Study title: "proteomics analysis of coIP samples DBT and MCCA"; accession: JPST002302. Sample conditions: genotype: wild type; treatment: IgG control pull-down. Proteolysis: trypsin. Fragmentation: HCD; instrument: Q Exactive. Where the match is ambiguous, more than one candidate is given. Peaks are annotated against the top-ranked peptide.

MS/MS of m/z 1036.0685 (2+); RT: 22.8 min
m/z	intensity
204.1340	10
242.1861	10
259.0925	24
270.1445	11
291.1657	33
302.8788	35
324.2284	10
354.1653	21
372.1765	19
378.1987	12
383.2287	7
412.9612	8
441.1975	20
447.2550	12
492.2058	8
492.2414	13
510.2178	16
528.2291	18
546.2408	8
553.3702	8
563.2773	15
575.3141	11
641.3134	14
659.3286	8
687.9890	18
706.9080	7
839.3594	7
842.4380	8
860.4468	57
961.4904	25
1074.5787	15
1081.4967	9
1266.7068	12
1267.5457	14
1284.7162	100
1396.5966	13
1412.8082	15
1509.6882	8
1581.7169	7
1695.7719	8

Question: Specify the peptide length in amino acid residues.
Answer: Number of residues: 21.

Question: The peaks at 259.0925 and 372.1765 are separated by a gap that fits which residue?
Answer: A difference of 113.0840 is observed; it matches leucine or isoleucine (L/I), residue mass 113.0841.

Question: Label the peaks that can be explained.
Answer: y3 +GSK 291.1657, y5 +GV 447.2550, y7 +GA 575.3141, y10 +PST 860.4468, y11 +T 961.4904, y12 +L 1074.5787, y14 +PI 1284.7162, y15 +K 1412.8082, y15^2+ 706.9080, b2 +EE 259.0925, b3 +L 372.1765, b5 +SS 546.2408, b6 +L 659.3286, y10-18 842.4380, y14-18 1266.7068, b3-18 354.1653, b4-18 441.1975, b5-18 528.2291, b6-18 641.3134, internal-LK 242.1861, internal-PIL 324.2284

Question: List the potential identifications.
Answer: EELSSLKPILTPSTGAGVGSK [99%]

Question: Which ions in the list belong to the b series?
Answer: b2, b3, b5 and b6.

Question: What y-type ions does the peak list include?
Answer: y3, y5, y7, y10, y11, y12, y14 and y15.

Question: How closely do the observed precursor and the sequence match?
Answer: The calculated value is m/z 1036.0677, and the resulting error is +0.8 ppm.

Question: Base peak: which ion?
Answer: The ion observed at m/z 1284.7162 is y14. It represents the last 14 residues (PILTPSTGAGVGSK), charge 1+.